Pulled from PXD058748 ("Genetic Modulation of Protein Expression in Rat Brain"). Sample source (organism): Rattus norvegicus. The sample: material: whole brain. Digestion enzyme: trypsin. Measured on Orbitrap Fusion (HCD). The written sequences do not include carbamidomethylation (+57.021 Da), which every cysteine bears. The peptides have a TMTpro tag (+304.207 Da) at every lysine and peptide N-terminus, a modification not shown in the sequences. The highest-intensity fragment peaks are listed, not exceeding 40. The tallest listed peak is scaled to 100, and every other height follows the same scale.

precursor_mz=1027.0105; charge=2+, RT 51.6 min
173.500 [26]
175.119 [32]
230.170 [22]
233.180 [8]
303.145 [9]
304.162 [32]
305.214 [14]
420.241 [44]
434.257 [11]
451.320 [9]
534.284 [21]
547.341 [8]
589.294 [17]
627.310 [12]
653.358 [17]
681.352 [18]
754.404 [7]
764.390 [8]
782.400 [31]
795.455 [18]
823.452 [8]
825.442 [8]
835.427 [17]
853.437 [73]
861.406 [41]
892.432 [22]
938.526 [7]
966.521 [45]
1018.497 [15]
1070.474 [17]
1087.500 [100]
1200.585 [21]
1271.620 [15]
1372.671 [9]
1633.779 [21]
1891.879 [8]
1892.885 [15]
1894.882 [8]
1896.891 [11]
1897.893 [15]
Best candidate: DNFTAIPEGTNGVEER, 0.99
Chemical formula: C81[13C]7H138N22[15N]2O32; Calculated mass: 2052.0085 Da; Bonds covered: 10 of 15; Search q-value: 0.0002; From protein: Dihydropyrimidinase-related protein 3 (Dpysl3, Q62952); Position in protein: 346-361; Protein's organism: Rattus norvegicus; Observed mass: 2052.006 Da; Residues the ladder does not order: P7-E8, G9-N11, G12-E14
Assigned peaks: 175.119 y1, 304.162 y2, 305.214 tag ion, 420.241 b1, 534.284 b2, 589.294 y5, 627.310 y12-H2O^2+, 653.358 a3, 681.352 b3, 754.404 a4, 764.390 b4-H2O, 782.400 b4, 825.442 a5, 835.427 b5-H2O, 853.437 b5, 861.406 y8, 938.526 a6, 966.521 b6, 1018.497 precursor-NH3^2+, 1070.474 y10-NH3, 1087.500 y10, 1200.585 y11, 1271.620 y12, 1372.671 y13, 1633.779 y15